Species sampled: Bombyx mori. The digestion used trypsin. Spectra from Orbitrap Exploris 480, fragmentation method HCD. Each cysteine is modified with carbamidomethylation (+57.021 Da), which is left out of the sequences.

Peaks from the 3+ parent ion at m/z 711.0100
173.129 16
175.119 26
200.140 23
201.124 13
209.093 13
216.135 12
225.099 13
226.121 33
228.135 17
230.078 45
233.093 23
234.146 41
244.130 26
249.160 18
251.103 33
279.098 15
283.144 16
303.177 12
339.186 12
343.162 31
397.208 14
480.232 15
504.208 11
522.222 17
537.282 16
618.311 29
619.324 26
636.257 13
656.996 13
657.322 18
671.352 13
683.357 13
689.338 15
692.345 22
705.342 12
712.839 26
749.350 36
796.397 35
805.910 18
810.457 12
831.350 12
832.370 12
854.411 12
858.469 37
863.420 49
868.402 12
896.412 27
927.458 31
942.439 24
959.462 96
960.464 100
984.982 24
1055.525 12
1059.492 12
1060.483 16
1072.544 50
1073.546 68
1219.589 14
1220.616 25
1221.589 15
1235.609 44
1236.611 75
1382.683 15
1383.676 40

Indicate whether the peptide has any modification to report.
No, none.

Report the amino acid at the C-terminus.
It is lysine (K).

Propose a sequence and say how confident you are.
{"YDKDNLFYIYNREYSK": "very high, 99%"}

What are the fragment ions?
234.146 y2, 397.208 y3, 796.397 y6, 959.462 y7, 480.232 y7++, 1072.544 y8, 1235.609 y9, 618.311 y9++, 1382.683 y10, 279.098 b2, 522.222 b4, 636.257 b5, 749.350 b6, 896.412 b7, 1059.492 b8, 216.135 y2-H2O, 942.439 y7-NH3, 1055.525 y8-NH3, 854.411 y13-NH3++, 504.208 b4-H2O, 251.103 a2, 705.342 precursor-NH3+++, 343.162 internal DNL, 960.464 y7 iso1

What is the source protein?
30K protein 2 (101735447, E5EVW2), residues 204 to 219; it is shared, with other genes numbering 1.